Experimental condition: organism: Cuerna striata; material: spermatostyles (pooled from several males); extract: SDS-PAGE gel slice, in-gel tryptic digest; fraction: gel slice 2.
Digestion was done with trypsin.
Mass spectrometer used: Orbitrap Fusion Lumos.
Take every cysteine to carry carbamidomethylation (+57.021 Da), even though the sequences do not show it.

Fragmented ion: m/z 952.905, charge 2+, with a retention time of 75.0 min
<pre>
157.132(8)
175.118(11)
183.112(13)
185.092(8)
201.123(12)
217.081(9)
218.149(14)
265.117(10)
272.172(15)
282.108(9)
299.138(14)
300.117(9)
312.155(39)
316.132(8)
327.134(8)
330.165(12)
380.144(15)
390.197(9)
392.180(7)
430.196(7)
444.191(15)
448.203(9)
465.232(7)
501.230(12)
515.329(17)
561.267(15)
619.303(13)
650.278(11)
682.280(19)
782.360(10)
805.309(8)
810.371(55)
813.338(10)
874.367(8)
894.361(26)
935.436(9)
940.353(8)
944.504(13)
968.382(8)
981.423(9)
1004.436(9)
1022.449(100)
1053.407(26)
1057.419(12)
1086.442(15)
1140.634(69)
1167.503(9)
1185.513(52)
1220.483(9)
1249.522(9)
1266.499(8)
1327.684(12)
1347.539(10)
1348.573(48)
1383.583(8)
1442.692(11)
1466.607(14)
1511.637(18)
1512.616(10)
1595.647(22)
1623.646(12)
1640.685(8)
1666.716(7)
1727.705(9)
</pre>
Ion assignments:
m/z 183.11: b2-H2O
m/z 201.12: b2
m/z 218.15: y2
m/z 312.16: b3-H2O
m/z 330.17: b3
m/z 810.37: y7-CH4SO
m/z 874.37: y7
m/z 1022.45: y9-CH4SO
m/z 1086.44: y9
m/z 1185.51: y10-CH4SO
m/z 1249.52: y10
m/z 1348.57: y11-CH4SO
m/z 1511.64: y12-CH4SO
m/z 1623.65: b13-CH4SO
m/z 1640.69: y13-CH4SO
m/z 1727.71: y14-CH4SO
Best candidate: LSEYYYPDM(+15.99)PNFEAK + a sodium ion in place of a proton (+21.982 Da) (site open), uncertain, 40%